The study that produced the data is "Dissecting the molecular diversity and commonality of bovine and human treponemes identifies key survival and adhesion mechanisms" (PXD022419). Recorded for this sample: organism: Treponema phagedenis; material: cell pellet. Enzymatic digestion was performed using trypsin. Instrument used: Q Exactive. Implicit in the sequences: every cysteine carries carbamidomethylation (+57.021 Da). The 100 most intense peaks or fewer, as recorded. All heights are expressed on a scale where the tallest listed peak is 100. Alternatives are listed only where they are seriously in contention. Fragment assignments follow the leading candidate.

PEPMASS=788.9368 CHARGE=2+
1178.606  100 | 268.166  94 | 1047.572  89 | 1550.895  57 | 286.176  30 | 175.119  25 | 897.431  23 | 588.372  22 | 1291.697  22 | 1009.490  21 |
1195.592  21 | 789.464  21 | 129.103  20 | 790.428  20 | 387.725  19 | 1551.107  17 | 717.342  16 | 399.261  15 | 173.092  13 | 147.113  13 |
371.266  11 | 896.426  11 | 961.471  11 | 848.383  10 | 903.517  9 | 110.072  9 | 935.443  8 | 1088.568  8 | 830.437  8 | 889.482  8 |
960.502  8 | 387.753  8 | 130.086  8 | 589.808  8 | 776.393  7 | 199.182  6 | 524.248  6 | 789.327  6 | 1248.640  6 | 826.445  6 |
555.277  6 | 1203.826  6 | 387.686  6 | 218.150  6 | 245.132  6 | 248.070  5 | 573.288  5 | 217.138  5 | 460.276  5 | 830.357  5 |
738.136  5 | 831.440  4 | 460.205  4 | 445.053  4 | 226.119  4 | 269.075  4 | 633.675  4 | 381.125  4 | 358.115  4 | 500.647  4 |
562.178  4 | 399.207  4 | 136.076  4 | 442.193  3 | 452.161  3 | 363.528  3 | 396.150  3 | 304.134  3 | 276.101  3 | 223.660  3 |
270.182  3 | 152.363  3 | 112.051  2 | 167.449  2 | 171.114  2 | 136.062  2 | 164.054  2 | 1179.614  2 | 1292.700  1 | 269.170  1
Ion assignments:
mz,ion
147.113,y1
218.150,y2
460.276,y4
588.372,y5
903.517,y8
1047.572,y10
1178.606,y11
589.808,y11^2
1291.697,y12
173.092,b2
286.176,b3
399.261,b4
129.103,y1-18
130.086,y1-17
268.166,b3-18
371.266,a4
217.138,int. IM-28
245.132,int. IM
276.101,int. MGS
460.205,int. SDKE
269.170,b3-18 M+1
1179.614,y11 M+1
1292.700,y12 M+1
Leading candidate: ATIIMGSISDKEIAK
Conf.: 99%
Modified residues: none
Error: +3.1 ppm
Matched intensity: 50%
Bond coverage: 9 of 14
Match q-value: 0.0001
Neutral mass: 1575.859 Da